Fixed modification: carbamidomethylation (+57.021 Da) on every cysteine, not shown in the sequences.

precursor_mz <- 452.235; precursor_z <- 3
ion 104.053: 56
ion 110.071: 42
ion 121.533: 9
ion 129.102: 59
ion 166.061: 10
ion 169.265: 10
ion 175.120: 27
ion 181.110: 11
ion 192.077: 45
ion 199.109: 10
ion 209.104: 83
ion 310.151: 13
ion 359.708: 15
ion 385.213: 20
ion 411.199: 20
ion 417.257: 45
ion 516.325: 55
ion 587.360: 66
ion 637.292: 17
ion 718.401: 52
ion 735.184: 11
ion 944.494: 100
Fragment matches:
944.494 y8
209.104 b2
587.360 y5
104.053 imm M
516.325 y4
718.401 y6
417.257 y3
110.071 imm H
175.120 y1
411.199 b4
637.292 b6
359.708 y6 2+
310.151 b3
181.110 a2
199.109 int. TP
Assignment: AHTTPEMAVNKR
How sure: 99%
PTMs: none
Formula: C56H95N19O18S
Backbone bonds with an ion: 8 of 11
From protein: DNA polymerase alpha subunit B (NEMVEDRAFT_v1g166478, A7S4W9)
Location: 122-133
Taxon: Nematostella vectensis
Measured neutral mass: 1353.683 Da
Order not shown by the fragments: A1-H2, P5-E6, N10-K11

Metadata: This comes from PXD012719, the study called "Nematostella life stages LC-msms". The sample is from Nematostella vectensis. Peptides were generated by digestion with trypsin. Tandem mass spectra were obtained on Q Exactive. Fragments with a clear isotope pattern were recalculated as singly charged ions.